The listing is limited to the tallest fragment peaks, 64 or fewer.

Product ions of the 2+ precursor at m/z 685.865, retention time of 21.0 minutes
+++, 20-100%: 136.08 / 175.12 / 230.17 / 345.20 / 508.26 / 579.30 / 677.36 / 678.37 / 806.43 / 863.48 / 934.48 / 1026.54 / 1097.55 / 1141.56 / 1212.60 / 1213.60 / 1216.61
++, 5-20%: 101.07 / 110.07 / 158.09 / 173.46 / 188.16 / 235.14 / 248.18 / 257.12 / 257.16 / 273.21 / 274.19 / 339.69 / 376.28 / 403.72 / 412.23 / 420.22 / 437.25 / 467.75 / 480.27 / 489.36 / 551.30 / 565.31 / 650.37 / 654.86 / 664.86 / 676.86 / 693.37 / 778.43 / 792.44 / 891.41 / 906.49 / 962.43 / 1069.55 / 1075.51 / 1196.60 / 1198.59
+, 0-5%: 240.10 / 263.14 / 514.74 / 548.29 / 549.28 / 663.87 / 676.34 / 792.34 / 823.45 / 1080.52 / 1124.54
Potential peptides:
* (+229.16)-DYAVQQYVR - 99%
Modified residues: a TMT 6/10/11-plex tag on the N-terminus; Chemical formula: C59[13C]4H96N15[15N]O18; Monoisotopic mass: 1369.7193 Da; Intensity explained: 63%; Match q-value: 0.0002; Protein match: Isobutyryl-CoA dehydrogenase, mitochondrial (ACAD8, Q9UKU7); Residues: 381-389; Residues the ladder does not order: none
What each peak is: 1026.54 (y8), 678.37 (b4), 934.48 (b6), 175.12 (y1), 579.30 (b3), 806.43 (b5), 345.20 (b1), 230.17 (intact tag), 136.08 (Imm-Y), 1097.55 (b7), 863.48 (y7), 677.36 (precursor-NH3^2+), 508.26 (b2), 792.44 (y6), 693.37 (y5), 676.86 (precursor-H2O^2+), 257.16 (y2-NH3), 101.07 (Imm-Q), 420.22 (y3-NH3), 257.12 (internal QQ), 480.27 (a2), 274.19 (y2), 650.37 (a4), 565.31 (y4), 158.09 (y1-NH3), 235.14 (internal YV-CO), 437.25 (y3), 906.49 (a6), 1069.55 (a7), 551.30 (a3), 778.43 (a5), 1080.52 (b7-NH3), 263.14 (internal YV), 676.34 (y5-NH3), 548.29 (y4-NH3)

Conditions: Sample from Homo sapiens. Sample conditions: material: sperm from semen; clinical group: normal. Digestion was done with trypsin. The spectra come from Orbitrap Fusion, and fragmentation was by HCD.